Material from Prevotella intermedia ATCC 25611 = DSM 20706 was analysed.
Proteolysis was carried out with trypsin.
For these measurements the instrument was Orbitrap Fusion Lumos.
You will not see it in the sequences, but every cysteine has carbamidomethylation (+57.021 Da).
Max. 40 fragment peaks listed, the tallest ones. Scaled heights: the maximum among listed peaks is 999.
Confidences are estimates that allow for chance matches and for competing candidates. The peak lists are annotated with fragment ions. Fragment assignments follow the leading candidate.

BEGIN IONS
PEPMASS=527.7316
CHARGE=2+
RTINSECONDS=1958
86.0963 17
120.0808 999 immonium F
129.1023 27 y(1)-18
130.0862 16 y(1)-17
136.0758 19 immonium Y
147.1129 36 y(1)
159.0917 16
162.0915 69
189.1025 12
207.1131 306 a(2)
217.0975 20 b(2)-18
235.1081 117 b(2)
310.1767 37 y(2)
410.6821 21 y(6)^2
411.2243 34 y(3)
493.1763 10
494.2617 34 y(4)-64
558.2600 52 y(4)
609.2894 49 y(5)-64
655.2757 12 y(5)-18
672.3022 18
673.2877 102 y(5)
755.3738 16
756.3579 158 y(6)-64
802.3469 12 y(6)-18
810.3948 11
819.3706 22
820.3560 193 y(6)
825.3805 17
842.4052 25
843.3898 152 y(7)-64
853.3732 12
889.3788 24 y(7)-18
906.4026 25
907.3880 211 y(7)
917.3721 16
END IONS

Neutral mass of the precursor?
1053.449 Da, i.e. (m/z − 1.00728) × 2.

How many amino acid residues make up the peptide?
8 residues long.

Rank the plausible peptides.
FSFN[Deamidated]M[Oxidation]TYK - 98%

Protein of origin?
Lipoprotein (CLI71_01765, A0A2A6EI64), residues 311 to 318 (not unique: other genes encoding it, 11).

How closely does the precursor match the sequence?
Expected m/z 527.7311; deviation +0.9 ppm.

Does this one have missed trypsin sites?
Zero missed sites.